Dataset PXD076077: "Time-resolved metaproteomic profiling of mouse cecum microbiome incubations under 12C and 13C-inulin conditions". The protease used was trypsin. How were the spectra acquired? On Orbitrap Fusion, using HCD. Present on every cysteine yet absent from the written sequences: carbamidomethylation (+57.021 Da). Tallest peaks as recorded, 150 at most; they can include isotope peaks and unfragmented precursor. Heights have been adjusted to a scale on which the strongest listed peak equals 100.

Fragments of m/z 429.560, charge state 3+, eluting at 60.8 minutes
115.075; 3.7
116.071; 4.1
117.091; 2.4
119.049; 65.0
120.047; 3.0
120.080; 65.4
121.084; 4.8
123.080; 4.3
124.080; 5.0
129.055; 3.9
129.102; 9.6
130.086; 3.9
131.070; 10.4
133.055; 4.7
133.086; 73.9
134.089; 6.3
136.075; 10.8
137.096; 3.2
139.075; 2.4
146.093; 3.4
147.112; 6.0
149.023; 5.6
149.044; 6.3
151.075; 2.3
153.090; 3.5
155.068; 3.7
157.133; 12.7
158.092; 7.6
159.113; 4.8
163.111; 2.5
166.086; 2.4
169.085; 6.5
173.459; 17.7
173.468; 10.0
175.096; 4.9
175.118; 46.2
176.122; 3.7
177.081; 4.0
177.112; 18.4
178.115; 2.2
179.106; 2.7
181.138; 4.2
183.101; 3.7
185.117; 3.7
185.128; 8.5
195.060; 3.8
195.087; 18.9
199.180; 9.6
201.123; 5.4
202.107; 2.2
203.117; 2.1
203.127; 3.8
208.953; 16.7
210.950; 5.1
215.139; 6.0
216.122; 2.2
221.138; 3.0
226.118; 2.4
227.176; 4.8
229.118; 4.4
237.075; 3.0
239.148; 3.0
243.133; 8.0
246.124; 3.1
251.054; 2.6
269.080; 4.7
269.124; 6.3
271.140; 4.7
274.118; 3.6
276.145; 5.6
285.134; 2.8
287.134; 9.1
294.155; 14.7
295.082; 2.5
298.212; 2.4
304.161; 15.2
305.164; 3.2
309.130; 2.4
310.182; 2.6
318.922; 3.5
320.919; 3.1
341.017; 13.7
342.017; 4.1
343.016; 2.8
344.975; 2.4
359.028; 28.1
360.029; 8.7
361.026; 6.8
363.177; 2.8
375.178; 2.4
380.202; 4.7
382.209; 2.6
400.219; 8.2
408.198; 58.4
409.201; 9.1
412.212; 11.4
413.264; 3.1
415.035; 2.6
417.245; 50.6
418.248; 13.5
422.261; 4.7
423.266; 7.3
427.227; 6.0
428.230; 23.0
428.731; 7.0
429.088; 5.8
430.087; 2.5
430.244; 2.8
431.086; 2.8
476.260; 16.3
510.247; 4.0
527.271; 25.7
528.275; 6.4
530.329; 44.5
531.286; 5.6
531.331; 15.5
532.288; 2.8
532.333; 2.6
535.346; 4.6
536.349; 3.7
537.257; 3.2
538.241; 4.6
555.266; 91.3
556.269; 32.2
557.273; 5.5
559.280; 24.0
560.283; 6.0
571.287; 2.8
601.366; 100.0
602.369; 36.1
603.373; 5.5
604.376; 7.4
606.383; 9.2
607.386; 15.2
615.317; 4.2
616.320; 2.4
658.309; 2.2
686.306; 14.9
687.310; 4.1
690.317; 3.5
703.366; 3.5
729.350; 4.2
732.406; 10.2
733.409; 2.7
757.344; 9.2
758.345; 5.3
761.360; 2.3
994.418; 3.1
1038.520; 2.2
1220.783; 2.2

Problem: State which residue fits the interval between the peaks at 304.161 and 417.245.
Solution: Difference 113.084, in line with leucine or isoleucine (L/I) (residue mass 113.084).

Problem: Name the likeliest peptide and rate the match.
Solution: HGVNFMALLER 0.99

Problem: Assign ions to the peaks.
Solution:
m/z 120.080: immonium F
m/z 121.084: immonium F isotope
m/z 157.133: int. AL-CO
m/z 158.092: y1-NH3+
m/z 175.118: y1+
m/z 176.122: y1+ isotope
m/z 185.128: int. AL
m/z 195.087: b2+
m/z 199.180: int. LL-CO
m/z 215.139: int. LE-CO
m/z 227.176: int. LL
m/z 243.133: int. LE
m/z 271.140: int. GVN
m/z 276.145: b3-H2O+
m/z 287.134: y2-NH3+
m/z 294.155: b3+
m/z 298.212: int. ALL
m/z 304.161: y2+
m/z 305.164: y2+ isotope
m/z 380.202: a4+
m/z 400.219: y3-NH3+
m/z 408.198: b4+
m/z 409.201: b4+ isotope
m/z 417.245: y3+
m/z 418.248: y3+ isotope
m/z 527.271: a5+
m/z 528.275: a5+ isotope
m/z 530.329: y4+
m/z 531.331: y4+ isotope
m/z 532.333: y4+ 2nd isotope
m/z 537.257: b5-H2O+
m/z 538.241: b5-NH3+
m/z 555.266: b5+
m/z 556.269: b5+ isotope
m/z 557.273: b5+ 2nd isotope
m/z 601.366: y5+
m/z 602.369: y5+ isotope
m/z 603.373: y5+ 2nd isotope
m/z 658.309: a6+
m/z 686.306: b6+
m/z 687.310: b6+ isotope
m/z 729.350: a7+
m/z 732.406: y6+
m/z 733.409: y6+ isotope
m/z 757.344: b7+
m/z 758.345: b7+ isotope

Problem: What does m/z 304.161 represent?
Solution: That peak, m/z 304.161, is y2+: the last 2 residues (ER), charge 1+.

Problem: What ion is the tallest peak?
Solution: Peak at m/z 601.366, assigned y5+: the last 5 residues (ALLER), charge 1+.

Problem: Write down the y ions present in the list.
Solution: y1, y2, y3, y4, y5 and y6.